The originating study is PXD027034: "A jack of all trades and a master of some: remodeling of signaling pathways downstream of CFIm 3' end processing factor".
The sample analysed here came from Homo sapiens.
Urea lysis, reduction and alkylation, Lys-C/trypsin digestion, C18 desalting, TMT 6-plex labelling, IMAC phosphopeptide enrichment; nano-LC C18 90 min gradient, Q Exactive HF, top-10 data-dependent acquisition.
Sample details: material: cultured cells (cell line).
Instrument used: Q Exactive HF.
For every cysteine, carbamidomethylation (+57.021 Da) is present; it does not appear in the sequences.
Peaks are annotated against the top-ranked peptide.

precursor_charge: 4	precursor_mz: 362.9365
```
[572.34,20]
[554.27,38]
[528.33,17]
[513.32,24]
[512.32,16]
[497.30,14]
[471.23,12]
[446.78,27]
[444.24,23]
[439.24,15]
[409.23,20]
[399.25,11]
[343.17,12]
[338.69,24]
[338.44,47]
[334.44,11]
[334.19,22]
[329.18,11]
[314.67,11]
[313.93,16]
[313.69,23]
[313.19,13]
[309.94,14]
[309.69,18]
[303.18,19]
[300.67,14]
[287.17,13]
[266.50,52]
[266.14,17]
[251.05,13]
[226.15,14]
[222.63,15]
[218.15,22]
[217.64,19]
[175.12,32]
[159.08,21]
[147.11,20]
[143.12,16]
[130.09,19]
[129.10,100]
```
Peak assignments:
147.11: y(1) +K
218.15: y(2) +A
444.24: y(4) +PE
222.63: y(4) 2+
572.34: y(5) +K
399.25: y(7) 2+ +PK
266.50: y(7) 3+
334.19: y(11) 4+
343.17: b(3) +DAR
471.23: b(4) +Q
129.10: y(1)-H2O
130.09: y(1)-NH3
329.18: y(3)-H2O
554.27: b(5)-H3PO4
159.08: a(2)
338.44: precursor-H3PO4 4+
334.44: y(11) 4+ M+1
338.69: precursor-H3PO4 4+ M+1
Interpretation: DARQT[Phospho]PKKPEAK (firm, 99%)
Theoretical neutral mass: 1447.7184 Da
Mass error: -1.1 ppm
Source protein: Ribosomal L1 domain-containing protein 1 (RSL1D1, O76021)
Residues: 450-461
Order not fixed by the main ion series: A2-R3, P6-K7, P9-E10